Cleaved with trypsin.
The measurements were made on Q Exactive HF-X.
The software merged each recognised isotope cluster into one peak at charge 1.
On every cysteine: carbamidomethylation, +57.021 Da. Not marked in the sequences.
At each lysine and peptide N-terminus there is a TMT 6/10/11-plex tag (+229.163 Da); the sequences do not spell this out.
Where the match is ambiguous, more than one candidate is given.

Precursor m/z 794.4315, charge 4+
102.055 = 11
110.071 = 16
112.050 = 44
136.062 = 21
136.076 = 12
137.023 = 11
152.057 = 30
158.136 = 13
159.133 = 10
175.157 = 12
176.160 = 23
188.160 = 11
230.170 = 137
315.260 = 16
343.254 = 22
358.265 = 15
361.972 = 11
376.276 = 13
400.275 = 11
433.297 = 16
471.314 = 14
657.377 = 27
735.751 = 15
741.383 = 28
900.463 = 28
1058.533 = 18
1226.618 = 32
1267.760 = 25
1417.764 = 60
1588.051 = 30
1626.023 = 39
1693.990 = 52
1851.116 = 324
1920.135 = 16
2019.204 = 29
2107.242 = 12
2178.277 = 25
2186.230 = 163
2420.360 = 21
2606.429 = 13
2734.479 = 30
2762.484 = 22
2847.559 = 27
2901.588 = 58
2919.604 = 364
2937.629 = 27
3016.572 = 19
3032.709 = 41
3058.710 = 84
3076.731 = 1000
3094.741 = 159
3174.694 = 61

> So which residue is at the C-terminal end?
Lysine (K).

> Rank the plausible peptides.
LGAGEGGEASVS[+79.9663]PEKTSTTSKGK - 98%

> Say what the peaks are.
102.055 Imm-E, 230.170 whole tag, 315.260 a1, 343.254 b1, 358.265 y1-H2O, 376.276 y1, 400.275 b2, 433.297 y2, 471.314 b3, 657.377 b5, 900.463 b8, 1058.533 b10, 1226.618 b12-H3PO4, 1267.760 y8, 1851.116 y11, 1920.135 y12-H3PO4, 2019.204 y13-H3PO4, 2420.360 y18-H3PO4, 2606.429 y20-H3PO4, 2734.479 y22-H3PO4, 3174.694 prec

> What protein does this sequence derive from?
Treacle protein (TCOF1, Q13428), residues 1367 to 1389.